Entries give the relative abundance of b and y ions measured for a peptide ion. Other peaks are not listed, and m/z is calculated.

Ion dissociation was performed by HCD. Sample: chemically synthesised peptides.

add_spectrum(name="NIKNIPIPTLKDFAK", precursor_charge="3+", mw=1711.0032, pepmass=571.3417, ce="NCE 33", mzs=np.array([147.113, 183.113, 228.134, 340.708, 356.229, 365.218, 411.740, 460.266, 470.272, 480.245, 565.334, 583.356, 608.340, 680.409, 721.424, 742.945, 793.493, 822.472, 919.525, 1129.662]), intensities=np.array([3601, 600, 2500, 3401, 1801, 1500, 500, 7500, 1100, 700, 1400, 10000, 1400, 1300, 1500, 800, 1801, 2000, 9800, 700]), ann=["y1", "y3²⁺", "b2", "b6²⁺", "b3", "y3", "y7²⁺", "y8²⁺", "b4", "y4", "y10²⁺", "b5", "y5", "b6", "y6", "y13²⁺", "b7", "y7", "y8", "y10"])

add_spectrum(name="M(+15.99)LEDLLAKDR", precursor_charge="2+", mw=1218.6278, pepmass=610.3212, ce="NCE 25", mzs=np.array([175.119, 261.127, 290.146, 358.227, 390.169, 415.740, 418.241, 480.261, 489.278, 505.196, 536.803, 602.362, 618.280, 715.446, 731.364, 802.401, 830.473, 930.496, 959.516, 1045.523, 1072.600]), intensities=np.array([4099, 6099, 2200, 500, 4199, 400, 2600, 2000, 6602, 4199, 900, 5801, 2800, 5098, 1400, 900, 7202, 200, 10000, 2400, 1100]), ann=["y1", "b2", "y2", "y6²⁺", "b3", "y7²⁺", "y3", "y8²⁺", "y4", "b4", "y9²⁺", "y5", "b5", "y6", "b6", "b7", "y7", "b8", "y8", "b9", "y9"])

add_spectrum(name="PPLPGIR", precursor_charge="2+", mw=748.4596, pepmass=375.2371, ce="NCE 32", mzs=np.array([175.119, 195.113, 221.642, 278.184, 288.203, 308.197, 326.711, 345.224, 442.277, 462.271, 555.361, 652.414]), intensities=np.array([3201, 600, 1200, 200, 200, 500, 600, 400, 10000, 100, 1700, 9902]), ann=["y1", "b2", "y4²⁺", "y5²⁺", "y2", "b3", "y6²⁺", "y3", "y4", "b5", "y5", "y6"])

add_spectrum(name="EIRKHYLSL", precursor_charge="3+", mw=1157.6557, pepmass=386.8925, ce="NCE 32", mzs=np.array([110.071, 132.102, 219.134, 332.698, 399.235, 414.230, 470.772, 514.288, 527.330, 664.389, 827.452]), intensities=np.array([2900, 10000, 4299, 400, 1801, 2300, 400, 1000, 1600, 1600, 700]), ann=["imm. H", "y1", "y2", "b5²⁺", "b3", "b6²⁺", "b7²⁺", "b8²⁺", "b4", "b5", "b6"])

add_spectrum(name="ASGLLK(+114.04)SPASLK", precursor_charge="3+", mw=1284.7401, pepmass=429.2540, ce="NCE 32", mzs=np.array([147.113, 159.076, 216.098, 258.163, 260.197, 301.679, 329.182, 347.229, 418.266, 422.748, 442.266, 479.290, 515.319, 535.832, 564.343, 602.351, 607.859, 844.489, 957.573]), intensities=np.array([2200, 2300, 600, 1000, 1100, 300, 1200, 2800, 1700, 900, 600, 2000, 9600, 600, 100, 10000, 200, 4099, 1700]), ann=["y1", "b2", "b3", "y5²⁺", "y2", "y6²⁺", "b4", "y3", "y4", "y7²⁺", "b5", "y8²⁺", "y5", "y9²⁺", "y10²⁺", "y6", "y11²⁺", "y7", "y8"])

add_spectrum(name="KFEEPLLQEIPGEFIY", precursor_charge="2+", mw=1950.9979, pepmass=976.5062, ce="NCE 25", mzs=np.array([182.081, 295.165, 405.213, 442.234, 534.256, 557.793, 614.335, 662.861, 691.372, 725.350, 744.393, 755.893, 829.427, 838.435, 857.477, 885.969, 967.477, 985.535, 1095.536, 1114.578, 1208.620, 1227.662, 1381.736, 1418.757, 1510.779]), intensities=np.array([300, 1500, 200, 600, 900, 300, 300, 100, 200, 10000, 600, 1600, 4700, 1100, 1500, 2400, 900, 800, 500, 1000, 200, 8101, 100, 200, 300]), ann=["y1", "y2", "b3", "y3", "b4", "b9²⁺", "b10²⁺", "b11²⁺", "b12²⁺", "y6", "b6", "b13²⁺", "b14²⁺", "y7", "b7", "b15²⁺", "y8", "b8", "y9", "b9", "y10", "b10", "b12", "y12", "b13"])

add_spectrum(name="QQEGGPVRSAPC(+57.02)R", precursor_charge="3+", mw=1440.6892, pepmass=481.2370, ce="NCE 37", mzs=np.array([175.119, 216.605, 257.124, 335.150, 373.690, 423.224, 432.202, 471.751, 500.261, 503.239, 528.772, 590.271, 593.293, 634.296, 657.323]), intensities=np.array([1899, 400, 200, 300, 800, 400, 2700, 2400, 2300, 800, 10000, 2700, 8701, 200, 1100]), ann=["y1", "y3²⁺", "b2", "y2", "y6²⁺", "y7²⁺", "y3", "y8²⁺", "y9²⁺", "y4", "y10²⁺", "y5", "y11²⁺", "b12²⁺", "y12²⁺"])